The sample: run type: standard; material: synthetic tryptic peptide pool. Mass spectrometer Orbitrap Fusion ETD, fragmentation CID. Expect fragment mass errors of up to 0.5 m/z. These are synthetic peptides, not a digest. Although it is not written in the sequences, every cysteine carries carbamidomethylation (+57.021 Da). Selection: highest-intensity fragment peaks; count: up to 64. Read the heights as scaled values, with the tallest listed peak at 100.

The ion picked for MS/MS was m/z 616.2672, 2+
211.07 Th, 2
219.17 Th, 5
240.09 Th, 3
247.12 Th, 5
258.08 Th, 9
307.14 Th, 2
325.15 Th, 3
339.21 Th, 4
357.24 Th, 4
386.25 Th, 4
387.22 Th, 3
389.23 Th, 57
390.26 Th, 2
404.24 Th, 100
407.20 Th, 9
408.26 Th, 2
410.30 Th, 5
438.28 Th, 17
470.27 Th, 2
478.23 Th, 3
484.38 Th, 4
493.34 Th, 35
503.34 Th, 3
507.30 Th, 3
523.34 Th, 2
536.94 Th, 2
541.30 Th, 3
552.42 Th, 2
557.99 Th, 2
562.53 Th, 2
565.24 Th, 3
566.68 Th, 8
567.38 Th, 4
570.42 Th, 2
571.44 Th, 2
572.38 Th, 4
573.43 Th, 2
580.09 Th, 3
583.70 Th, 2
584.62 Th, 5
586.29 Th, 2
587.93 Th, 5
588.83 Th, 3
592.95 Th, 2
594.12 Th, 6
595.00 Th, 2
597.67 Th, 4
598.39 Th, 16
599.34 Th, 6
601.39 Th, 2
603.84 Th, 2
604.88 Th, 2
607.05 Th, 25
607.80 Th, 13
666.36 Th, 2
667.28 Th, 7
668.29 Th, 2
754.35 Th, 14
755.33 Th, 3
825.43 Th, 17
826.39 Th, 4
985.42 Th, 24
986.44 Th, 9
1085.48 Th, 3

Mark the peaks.
507.30 = y4; 667.28 = y5 +C; 754.35 = y6 +S; 825.43 = y7 +A; 985.42 = y8 +C; 493.34 = y8^2+; 247.12 = b2 +VF; 407.20 = b3 +C; 478.23 = b4 +A; 565.24 = b5 +S; 1085.48 = b9; 404.24 = y7-18^2+; 389.23 = b3-18; 219.17 = a2; 607.05 = precursor-18^2+; 390.26 = b3-18 13C; 408.26 = b3 13C; 668.29 = y5 13C; 755.33 = y6 13C; 826.39 = y7 13C; 986.44 = y8 13C

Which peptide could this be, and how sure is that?
- VFCASCCSLK (high, 99%)

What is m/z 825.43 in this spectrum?
m/z 825.43: y7, the last 7 residues (ASCCSLK), charge 1+.

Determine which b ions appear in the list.
b2, b3, b4, b5 and b9.

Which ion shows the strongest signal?
The peak at m/z 404.24 is the ion y7-18^2+, which here means the last 7 residues (ASCCSLK), charge 2+ after loss of water.

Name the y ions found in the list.
y4, y5, y6, y7 and y8.